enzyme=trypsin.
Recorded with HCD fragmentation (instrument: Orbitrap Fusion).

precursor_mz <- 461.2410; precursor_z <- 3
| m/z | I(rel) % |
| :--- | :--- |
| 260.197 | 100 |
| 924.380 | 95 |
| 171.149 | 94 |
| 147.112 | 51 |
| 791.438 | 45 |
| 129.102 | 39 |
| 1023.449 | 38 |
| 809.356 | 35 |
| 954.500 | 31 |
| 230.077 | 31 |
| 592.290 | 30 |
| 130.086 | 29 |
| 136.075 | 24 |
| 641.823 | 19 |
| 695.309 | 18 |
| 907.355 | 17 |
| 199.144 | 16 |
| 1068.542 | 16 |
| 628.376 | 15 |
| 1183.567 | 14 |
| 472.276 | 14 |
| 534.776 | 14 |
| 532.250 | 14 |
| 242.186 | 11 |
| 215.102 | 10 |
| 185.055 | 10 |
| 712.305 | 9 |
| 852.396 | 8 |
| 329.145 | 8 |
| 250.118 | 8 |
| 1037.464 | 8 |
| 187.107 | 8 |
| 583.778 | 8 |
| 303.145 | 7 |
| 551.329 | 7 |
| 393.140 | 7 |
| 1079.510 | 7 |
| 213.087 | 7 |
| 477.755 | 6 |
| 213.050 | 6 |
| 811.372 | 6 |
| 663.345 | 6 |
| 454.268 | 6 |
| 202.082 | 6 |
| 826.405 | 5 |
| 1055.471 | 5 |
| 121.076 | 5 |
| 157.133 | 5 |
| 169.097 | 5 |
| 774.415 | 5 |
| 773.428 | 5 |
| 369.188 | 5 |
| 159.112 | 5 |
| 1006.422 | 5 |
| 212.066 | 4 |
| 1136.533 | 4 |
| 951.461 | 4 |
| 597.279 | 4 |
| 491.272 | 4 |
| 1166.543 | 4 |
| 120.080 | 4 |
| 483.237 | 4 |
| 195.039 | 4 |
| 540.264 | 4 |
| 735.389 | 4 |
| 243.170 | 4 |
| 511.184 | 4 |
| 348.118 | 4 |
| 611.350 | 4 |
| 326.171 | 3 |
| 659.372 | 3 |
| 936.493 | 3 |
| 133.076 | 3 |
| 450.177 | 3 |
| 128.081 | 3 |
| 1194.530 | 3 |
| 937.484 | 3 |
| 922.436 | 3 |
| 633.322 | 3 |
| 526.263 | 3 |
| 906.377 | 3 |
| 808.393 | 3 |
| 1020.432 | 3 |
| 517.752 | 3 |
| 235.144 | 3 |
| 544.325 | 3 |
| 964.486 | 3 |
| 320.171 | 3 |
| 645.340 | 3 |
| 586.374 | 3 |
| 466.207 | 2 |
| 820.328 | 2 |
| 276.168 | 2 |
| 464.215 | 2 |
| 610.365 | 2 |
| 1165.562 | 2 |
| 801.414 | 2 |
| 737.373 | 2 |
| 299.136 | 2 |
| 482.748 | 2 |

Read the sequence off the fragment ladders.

The precursor at m/z 461.2410 with charge 3+ has a neutral mass of 1380.701 Da.

In the y series, reading runs from the C-terminus and begins at water plus a proton (19.018):
y1 147.112: +128.094 = K
y2 260.197: +113.085 = L/I
y4 472.276: +212.079 = a gap, perhaps D + P
y5 628.376: +156.100 = R
y6 791.438: +163.062 = Y
y7 954.500: +163.062 = Y
y8 1068.542: +114.042 = N
y9 1183.567: +115.025 = D
Beyond the last y ion, up to the whole peptide (MH+): 198.14 = maybe V + V

Putting the steps together: {198.14}DNYYR{212.079}LK. This is not a full sequence. Leu and Ile weigh the same, so both are written L.

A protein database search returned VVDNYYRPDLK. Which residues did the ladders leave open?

VV weighs 198.137, for the gap of 198.14.
PD weighs 212.080, for the gap of 212.079.
Peptide mass: 1380.704 Da (calculated).

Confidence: firm, 99%
What each peak is:
y1 147.112
y2 260.197
y4 472.276
y5 628.376
y6 791.438
y7 954.500
y7²⁺ 477.755
y8 1068.542
y8²⁺ 534.776
y9 1183.567
y9²⁺ 592.290
y10²⁺ 641.823
b2 199.144
y1-H2O 129.102
y1-NH3 130.086
y2-H2O 242.186
y2-NH3 243.170
y4-H2O 454.268
y5-H2O 610.365
y5-NH3 611.350
y6-H2O 773.428
y6-NH3 774.415
y7-H2O 936.493
y7-NH3 937.484
y8-NH3²⁺ 526.263
y9-H2O 1165.562
y9-NH3 1166.543
y9-NH3²⁺ 583.778
a2 171.149
internal VD-CO 187.107
internal DN-CO 202.082
internal PD 213.087
internal VD 215.102
internal DN 230.077
internal YR 320.171
internal PDL 326.171
internal VDN 329.145
internal RPD 369.188
internal DNY 393.140
internal YYR 483.237
internal YRPD 532.250
internal NYYR 597.279
imm(Y) 136.075